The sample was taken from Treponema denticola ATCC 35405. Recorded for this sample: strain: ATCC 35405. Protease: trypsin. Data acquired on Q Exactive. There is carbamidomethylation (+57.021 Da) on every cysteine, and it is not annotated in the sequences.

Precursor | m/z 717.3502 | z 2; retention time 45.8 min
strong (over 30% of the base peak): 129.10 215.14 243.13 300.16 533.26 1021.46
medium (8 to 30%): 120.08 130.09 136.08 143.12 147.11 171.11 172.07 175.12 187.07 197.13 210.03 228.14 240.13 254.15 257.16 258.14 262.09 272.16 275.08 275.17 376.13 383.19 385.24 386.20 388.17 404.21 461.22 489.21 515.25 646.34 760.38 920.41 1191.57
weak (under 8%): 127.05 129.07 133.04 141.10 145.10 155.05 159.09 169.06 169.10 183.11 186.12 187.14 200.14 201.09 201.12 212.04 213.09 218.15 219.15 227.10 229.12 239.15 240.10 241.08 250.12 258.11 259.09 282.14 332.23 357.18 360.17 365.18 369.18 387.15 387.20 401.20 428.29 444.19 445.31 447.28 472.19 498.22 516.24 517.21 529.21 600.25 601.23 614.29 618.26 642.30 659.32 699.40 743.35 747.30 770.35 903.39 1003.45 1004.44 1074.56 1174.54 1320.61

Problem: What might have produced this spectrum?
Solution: IEGITCNIEEQK (0.99)

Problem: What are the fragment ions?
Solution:
* 147.11 = y1+
* 275.17 = y2+
* 404.21 = y3+
* 533.26 = y4+
* 646.34 = y5+
* 760.38 = y6+
* 920.41 = y7+
* 1021.46 = y8+
* 1191.57 = y10+
* 1320.61 = y11+
* 243.13 = b2+
* 300.16 = b3+
* 129.10 = y1-H2O+
* 130.09 = y1-NH3+
* 257.16 = y2-H2O+
* 258.14 = y2-NH3+
* 386.20 = y3-H2O+
* 515.25 = y4-H2O+
* 743.35 = y6-NH3+
* 903.39 = y7-NH3+
* 1003.45 = y8-H2O+
* 1004.44 = y8-NH3+
* 1174.54 = y10-NH3+
* 282.14 = b3-H2O+
* 770.35 = b7-H2O+
* 215.14 = a2+
* 272.16 = a3+
* 143.12 = internal-GI-CO
* 169.06 = internal-EG-H2O
* 171.11 = internal-GI
* 187.07 = internal-EG
* 200.14 = internal-NI-CO
* 228.14 = internal-NI
* 240.10 = internal-EQ-H2O
* 241.08 = internal-EE-H2O
* 258.11 = internal-EQ
* 259.09 = internal-EE
* 262.09 = internal-TC
* 275.08 = internal-CN
* 357.18 = internal-NIE
* 376.13 = internal-TCN
* 387.15 = internal-EEQ
* 388.17 = internal-CNI
* 401.20 = internal-EGIT
* 489.21 = internal-ITCN
* 517.21 = internal-CNIE
* 133.04 = imm. C(cam)

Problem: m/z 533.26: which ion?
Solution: It is y4+ at m/z 533.26: the last 4 residues (EEQK), charge 1+.